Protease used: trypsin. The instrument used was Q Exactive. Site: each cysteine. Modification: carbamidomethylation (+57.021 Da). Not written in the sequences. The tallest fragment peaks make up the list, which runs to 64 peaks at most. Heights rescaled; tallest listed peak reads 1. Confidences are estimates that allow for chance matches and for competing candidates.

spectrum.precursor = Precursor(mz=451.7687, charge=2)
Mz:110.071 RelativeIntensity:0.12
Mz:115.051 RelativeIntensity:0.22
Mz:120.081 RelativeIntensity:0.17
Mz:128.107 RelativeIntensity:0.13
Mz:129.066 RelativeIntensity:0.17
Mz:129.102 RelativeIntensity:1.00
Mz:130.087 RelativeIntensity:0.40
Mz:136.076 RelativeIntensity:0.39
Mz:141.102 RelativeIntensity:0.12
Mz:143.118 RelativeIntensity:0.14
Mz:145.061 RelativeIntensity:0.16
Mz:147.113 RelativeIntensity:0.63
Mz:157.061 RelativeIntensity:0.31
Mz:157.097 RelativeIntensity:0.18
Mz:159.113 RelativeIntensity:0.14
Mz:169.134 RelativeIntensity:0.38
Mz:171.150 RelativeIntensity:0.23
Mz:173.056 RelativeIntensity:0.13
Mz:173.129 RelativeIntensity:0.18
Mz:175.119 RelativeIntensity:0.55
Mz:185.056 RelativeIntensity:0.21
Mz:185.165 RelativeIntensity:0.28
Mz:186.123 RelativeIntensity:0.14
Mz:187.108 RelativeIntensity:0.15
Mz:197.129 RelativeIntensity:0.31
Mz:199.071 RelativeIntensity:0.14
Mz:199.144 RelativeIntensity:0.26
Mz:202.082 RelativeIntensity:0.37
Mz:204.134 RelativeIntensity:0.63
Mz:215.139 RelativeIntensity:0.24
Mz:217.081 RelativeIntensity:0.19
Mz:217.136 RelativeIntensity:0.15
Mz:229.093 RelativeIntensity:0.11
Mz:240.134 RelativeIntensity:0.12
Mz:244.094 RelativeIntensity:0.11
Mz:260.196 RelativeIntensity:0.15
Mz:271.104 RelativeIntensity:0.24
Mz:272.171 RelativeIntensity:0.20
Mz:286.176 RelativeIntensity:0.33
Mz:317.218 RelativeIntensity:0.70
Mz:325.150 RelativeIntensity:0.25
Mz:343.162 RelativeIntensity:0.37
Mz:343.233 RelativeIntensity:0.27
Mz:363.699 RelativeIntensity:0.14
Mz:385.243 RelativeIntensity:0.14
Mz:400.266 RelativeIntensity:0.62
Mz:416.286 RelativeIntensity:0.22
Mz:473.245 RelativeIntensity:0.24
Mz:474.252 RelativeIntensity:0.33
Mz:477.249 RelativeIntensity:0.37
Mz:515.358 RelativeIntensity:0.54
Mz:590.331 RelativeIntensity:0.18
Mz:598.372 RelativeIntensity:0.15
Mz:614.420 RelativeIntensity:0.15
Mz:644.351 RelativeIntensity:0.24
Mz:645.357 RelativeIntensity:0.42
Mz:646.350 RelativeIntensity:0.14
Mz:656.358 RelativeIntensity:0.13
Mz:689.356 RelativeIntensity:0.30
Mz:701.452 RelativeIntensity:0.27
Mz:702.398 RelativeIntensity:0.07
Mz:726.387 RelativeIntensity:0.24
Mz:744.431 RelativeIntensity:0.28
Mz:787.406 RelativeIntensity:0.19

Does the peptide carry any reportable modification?
No, none to report.

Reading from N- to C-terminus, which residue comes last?
Lysine (K).

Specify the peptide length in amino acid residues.
9 residues.

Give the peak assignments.
147.113: y1+ +K
204.134: y2+ +G
317.218: y3+ +I
416.286: y4+ +V
515.358: y5+ +V
614.420: y6+ +V
701.452: y7+ +S
202.082: b2+ +SN
129.102: y1-H2O+
130.087: y1-NH3+
186.123: y2-H2O+
187.108: y2-NH3+
185.056: b2-NH3+
271.104: b3-H2O+
286.176: int(SVV)
385.243: int(SVVV)

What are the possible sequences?
SNSVVVIGK, very strong, 99%

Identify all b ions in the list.
b2.

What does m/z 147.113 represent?
m/z 147.113 = y1+; the last residue (K), charge 1+.

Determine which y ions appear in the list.
y1, y2, y3, y4, y5, y6 and y7.